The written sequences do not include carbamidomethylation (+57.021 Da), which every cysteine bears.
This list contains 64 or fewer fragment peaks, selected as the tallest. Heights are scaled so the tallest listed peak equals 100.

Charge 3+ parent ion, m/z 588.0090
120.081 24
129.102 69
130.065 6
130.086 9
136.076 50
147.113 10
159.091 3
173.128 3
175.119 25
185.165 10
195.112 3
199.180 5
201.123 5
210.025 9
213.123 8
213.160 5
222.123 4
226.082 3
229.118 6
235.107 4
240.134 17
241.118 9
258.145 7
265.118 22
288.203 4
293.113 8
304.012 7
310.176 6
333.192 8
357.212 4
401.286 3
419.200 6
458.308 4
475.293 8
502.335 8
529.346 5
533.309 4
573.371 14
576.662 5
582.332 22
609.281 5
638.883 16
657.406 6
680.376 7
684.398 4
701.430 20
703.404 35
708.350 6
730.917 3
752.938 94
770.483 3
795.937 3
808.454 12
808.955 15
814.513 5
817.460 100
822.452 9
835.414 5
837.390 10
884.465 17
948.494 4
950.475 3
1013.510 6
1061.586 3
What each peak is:
175.119 y1 +R
288.203 y2 +I
401.286 y3 +I
502.335 y4 +T
573.371 y5 +A
701.430 y6 +Q
814.513 y7 +I
638.883 y11^2
703.404 y12^2 +E
752.938 y13^2 +V
817.460 y14^2 +E
258.145 b2 +KE
357.212 b3 +V
684.398 b6 +EVV
835.414 b7 +E(na)
948.494 b8 +I
1061.586 b9 +I
808.454 y14-H2O^2
240.134 b2-H2O
241.118 b2-NH3
582.332 prec-NH3^3
201.123 int(EV-CO)
229.118 int(EV)
265.118 int(E(na)I)
808.955 y14-H2O^2 isotope
ID: KEVEVVEIIQATIIR with a sodium ion in place of a proton (+21.982 Da); the site is not settled, probability 90%
From protein: Major vault protein (MVP, Q14764)
Residues: 155-169
Organism: Homo sapiens

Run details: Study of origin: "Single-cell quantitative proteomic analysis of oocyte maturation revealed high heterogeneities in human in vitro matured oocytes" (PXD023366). Sample from Homo sapiens. Conditions of this sample: material: oocyte (single cell); time: metaphase II; treatment: in vitro maturation. The peptides come from proteins digested with trypsin. Data were collected with HCD fragmentation on Q Exactive HF.